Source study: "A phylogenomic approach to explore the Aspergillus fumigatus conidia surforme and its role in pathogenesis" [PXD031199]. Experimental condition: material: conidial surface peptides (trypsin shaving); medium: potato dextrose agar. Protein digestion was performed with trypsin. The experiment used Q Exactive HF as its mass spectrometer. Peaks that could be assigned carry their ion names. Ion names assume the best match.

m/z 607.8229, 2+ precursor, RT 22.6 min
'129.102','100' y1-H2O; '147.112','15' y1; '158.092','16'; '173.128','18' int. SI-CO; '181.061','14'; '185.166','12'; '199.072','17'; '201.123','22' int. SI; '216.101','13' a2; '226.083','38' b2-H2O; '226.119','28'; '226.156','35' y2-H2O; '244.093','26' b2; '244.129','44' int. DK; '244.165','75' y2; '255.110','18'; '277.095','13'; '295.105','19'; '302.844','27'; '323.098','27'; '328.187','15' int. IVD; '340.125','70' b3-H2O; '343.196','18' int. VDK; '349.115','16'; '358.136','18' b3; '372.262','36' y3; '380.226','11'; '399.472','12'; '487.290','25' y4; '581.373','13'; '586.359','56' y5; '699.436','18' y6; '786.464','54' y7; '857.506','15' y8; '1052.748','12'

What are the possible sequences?
ENNASIVDKPK
ID confidence: secure, 99%

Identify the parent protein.
Uncharacterized protein (CNMCM8927_007681, A0AAN5YNG4, Aspergillus lentulus), residues 104 to 114; the same sequence is also encoded elsewhere (other genes: 1).

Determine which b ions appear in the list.
b2 and b3.